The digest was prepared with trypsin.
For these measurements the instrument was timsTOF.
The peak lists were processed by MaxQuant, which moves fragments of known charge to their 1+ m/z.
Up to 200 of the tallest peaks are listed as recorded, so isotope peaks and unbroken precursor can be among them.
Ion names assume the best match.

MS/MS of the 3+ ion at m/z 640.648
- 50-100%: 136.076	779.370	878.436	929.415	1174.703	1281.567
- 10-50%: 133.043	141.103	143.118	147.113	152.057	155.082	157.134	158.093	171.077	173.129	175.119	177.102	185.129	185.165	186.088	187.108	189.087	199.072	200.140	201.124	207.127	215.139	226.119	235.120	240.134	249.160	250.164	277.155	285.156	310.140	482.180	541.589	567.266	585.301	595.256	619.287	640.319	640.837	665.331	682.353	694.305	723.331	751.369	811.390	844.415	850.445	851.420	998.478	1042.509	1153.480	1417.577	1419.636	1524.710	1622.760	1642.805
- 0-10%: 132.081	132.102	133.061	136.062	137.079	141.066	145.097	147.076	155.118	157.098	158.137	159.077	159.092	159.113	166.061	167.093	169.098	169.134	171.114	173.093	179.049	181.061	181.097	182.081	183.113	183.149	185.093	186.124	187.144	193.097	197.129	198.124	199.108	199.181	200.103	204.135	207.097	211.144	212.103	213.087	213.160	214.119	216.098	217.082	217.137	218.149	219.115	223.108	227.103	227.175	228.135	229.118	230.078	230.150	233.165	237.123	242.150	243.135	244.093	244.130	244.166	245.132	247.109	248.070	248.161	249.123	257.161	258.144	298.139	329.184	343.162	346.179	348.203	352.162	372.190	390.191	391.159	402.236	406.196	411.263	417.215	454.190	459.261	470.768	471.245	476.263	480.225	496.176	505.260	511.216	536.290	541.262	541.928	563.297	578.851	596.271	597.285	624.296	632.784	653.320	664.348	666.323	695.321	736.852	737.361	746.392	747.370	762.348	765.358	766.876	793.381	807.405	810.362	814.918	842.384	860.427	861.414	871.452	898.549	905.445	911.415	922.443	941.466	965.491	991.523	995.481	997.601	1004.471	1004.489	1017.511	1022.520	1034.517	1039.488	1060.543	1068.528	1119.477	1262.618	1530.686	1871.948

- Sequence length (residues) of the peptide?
  18 residues in total.

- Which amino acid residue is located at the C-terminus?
  Threonine, T.

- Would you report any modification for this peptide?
  Yes. The peptide carries the following: carbamidomethylation on C11.

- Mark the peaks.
  y_2 207.10, y_6 585.30, y_7 682.35, y_8 842.38, y_9 929.42, y_10 1042.51, b_2 185.13, b_5 536.29, b_6 665.33, b_7 779.37, b_7^2 390.19, b_8 878.44, b_9 991.52, b_13^2 736.85, b_15 1642.81, y_2-H2O 189.09, y_7-H2O 664.35, y_9-H2O 911.42, y_15-NH3^2 810.36, b_7-NH3 762.35, b_8-H2O 860.43, b_8-NH3 861.41, b_10-H2O 1060.54, a_2 157.13, a_8 850.45, int GAS 216.10, int LGA 242.15, int LGAS 329.18, int ENV 343.16, int PHL 348.20, int VDH 352.16, int PHLGA 476.26, int SC[Carbamidomethyl]PH 482.18, int DHEN 496.18, int PHLGAS 563.30, Imm-C(cam) 133.04, a_2+i 158.14, b_13^2+i 737.36

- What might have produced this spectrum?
  * ALVDHENVISC[Carbamidomethyl]PHLGAST (confident)

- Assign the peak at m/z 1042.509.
  m/z 1042.509 = y_10; the last 10 residues (ISCPHLGAST), charge 1+.

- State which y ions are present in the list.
  y2, y6, y7, y8, y9 and y10.